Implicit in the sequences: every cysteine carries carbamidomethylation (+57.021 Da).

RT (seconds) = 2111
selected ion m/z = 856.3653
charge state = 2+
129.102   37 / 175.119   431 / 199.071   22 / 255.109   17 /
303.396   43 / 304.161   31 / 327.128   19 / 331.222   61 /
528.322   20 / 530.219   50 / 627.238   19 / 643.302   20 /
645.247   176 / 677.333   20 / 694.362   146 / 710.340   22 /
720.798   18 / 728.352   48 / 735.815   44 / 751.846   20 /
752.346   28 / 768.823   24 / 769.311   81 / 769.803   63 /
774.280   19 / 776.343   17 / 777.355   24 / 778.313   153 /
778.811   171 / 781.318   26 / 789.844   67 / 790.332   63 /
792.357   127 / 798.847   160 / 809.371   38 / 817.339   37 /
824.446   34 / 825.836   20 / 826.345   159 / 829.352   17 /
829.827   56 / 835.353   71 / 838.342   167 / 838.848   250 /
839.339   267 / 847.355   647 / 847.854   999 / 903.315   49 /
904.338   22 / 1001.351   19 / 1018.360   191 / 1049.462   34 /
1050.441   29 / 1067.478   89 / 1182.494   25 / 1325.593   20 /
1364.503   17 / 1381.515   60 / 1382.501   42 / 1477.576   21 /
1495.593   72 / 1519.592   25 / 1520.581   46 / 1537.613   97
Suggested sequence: DREEDEEDAYERR, 99%
Molecular formula: C67H102N22O31
Monoisotopic mass: 1710.7081 Da
Precursor mass error: +4.6 ppm
Bond coverage: 9 of 12
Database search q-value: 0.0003
From protein: RNA-binding protein 25 (RBM25, P49756)
Position in protein: 432-444
Species: Homo sapiens
Neutral mass: 1710.716 Da
Stretches of unproven order: A9-E11
Explained peaks: 175.119 is y1, 331.222 is y2, 694.362 is y5, 1067.478 is y8, 1182.494 is y9, 720.798 is y11²⁺, 798.847 is y12²⁺, 530.219 is b4, 645.247 is b5, 774.280 is b6, 903.315 is b7, 1018.360 is b8, 1381.515 is b11, 1537.613 is b12, 769.311 is b12²⁺, 677.333 is y5-NH3, 792.357 is y6-NH3, 1049.462 is y8-H2O, 1050.441 is y8-NH3, 789.844 is y12-H2O²⁺, 790.332 is y12-NH3²⁺, 255.109 is b2-NH3, 627.238 is b5-H2O, 1001.351 is b8-NH3, 1364.503 is b11-NH3, 1519.592 is b12-H2O, 1520.581 is b12-NH3, 847.355 is parent-H2O²⁺, 847.854 is parent-NH3²⁺

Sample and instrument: Sampled organism(s): Homo sapiens. Recorded for this sample: material: anti-Flag immunoprecipitate from whole-cell lysate; extract: Flag affinity pull-down, SDS-PAGE gel bands. Proteins were subjected to digestion with trypsin. Tandem mass spectra were obtained on Q Exactive HF by means of HCD fragmentation.